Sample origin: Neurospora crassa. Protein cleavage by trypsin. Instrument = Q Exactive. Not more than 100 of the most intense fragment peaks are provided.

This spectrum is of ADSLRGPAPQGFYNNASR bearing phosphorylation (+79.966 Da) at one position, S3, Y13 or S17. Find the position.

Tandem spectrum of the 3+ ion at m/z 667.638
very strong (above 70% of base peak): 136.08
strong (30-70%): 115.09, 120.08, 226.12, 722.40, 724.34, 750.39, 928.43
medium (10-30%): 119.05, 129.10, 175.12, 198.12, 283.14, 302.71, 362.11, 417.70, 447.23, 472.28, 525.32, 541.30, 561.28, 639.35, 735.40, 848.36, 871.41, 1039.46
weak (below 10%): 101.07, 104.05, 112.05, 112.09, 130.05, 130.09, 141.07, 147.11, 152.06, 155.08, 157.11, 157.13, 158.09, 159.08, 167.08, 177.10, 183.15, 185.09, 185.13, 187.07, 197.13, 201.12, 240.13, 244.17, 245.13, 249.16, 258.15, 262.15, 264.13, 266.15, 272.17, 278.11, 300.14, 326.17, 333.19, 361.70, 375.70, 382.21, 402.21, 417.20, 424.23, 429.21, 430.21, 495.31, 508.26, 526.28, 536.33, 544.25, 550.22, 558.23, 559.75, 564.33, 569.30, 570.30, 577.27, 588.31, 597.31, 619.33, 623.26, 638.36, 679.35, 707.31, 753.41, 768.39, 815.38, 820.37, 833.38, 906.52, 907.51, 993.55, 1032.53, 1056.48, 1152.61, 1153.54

Supporting ion data: y6 at 724.34, b8 at 848.36 and y8 at 928.43. Fit: S3, not Y13. S3 fits y5 at 561.28, y6 at 724.34 and y8 at 928.43; the alternative, S17, fails to. The modification sits at S3, so the peptide is ADS(ph)LRGPAPQGFYNNASR.

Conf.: 99%
Ions assigned:
| m/z | ion |
|---|---|
| 175.12 | y1 +R |
| 262.15 | y2 +S |
| 333.19 | y3 +A |
| 447.23 | y4 +N |
| 561.28 | y5 +N |
| 724.34 | y6 +Y |
| 871.41 | y7 +F |
| 928.43 | y8 +G |
| 1056.48 | y9 +Q |
| 1153.54 | y10 +P |
| 577.27 | y10^2 |
| 187.07 | b2 +AD |
| 623.26 | b5 +S(ph)LR |
| 848.36 | b8 +GPA |
| 157.11 | y1-H2O |
| 158.09 | y1-NH3 |
| 245.13 | y2-NH3 |
| 430.21 | y4-NH3 |
| 544.25 | y5-NH3 |
| 707.31 | y6-NH3 |
| 1039.46 | y9-NH3 |
| 679.35 | b7-H3PO4 |
| 750.39 | b8-H3PO4 |
| 375.70 | b8-H3PO4^2 |
| 424.23 | b9-H3PO4^2 |
| 1032.53 | b11-H3PO4 |
| 159.08 | a2 |
| 820.37 | a8 |
| 155.08 | GP internal |
| 198.12 | PQ-CO internal |
| 226.12 | PQ internal |
| 266.15 | PAP internal |
| 278.11 | YN internal |
| 283.14 | PQG internal |
| 101.07 | Q immonium |
| 112.09 | R-NH3 immonium |
| 120.08 | F immonium |
| 136.08 | Y immonium |